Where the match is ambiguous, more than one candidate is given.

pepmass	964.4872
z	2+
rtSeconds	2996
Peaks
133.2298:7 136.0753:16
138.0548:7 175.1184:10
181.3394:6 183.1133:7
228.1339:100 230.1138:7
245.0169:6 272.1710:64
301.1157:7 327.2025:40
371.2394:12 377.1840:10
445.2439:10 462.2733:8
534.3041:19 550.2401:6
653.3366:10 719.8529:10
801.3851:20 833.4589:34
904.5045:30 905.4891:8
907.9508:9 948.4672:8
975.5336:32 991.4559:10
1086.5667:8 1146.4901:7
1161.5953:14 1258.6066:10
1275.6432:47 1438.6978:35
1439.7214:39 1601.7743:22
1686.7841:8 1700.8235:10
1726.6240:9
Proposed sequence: INVYYNE[Carbamidomethyl]AAGNKYVPR
ID confidence: highly likely, 90%
Next best: none close
Mods: carbamidomethylation on E7; Calculated mass: 1926.9588 Da; Error: +0.5 ppm; Bond coverage: 13 of 15; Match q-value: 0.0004; Source protein: Tubulin beta-2A chain (Tubb2a, Q7TMM9); Location: 47-62; Protein's organism: Mus musculus; Order not shown by the fragments: G10-K12
Fragment annotation:
228.1339 b2
272.1710 y2
1275.6432 y11
327.2025 b3
1438.6978 y12
833.4589 y7
975.5336 y9
904.5045 y8
1601.7743 y13
801.3851 y13 2+
534.3041 y4
136.0753 Imm-Y
1161.5953 y10
371.2394 y3
377.1840 internal-NVY
653.3366 b5
1700.8235 y14
175.1184 y1
1258.6066 y11-NH3
719.8529 y12 2+
907.9508 y15 2+
301.1157 internal-NE[Carbamidomethyl]

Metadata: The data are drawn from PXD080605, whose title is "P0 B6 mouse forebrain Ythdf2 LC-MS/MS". Sample: Mus musculus. The sample: strain: C57BL/6; material: forebrain; time: postnatal day 0; genotype: Mettl14 conditional knockout (Nestin-Cre); treatment: Ythdf2 antibody pull-down; extract: co-immunoprecipitation, in-gel digest. The protease here was trypsin. These are HCD spectra acquired on Q Exactive Plus.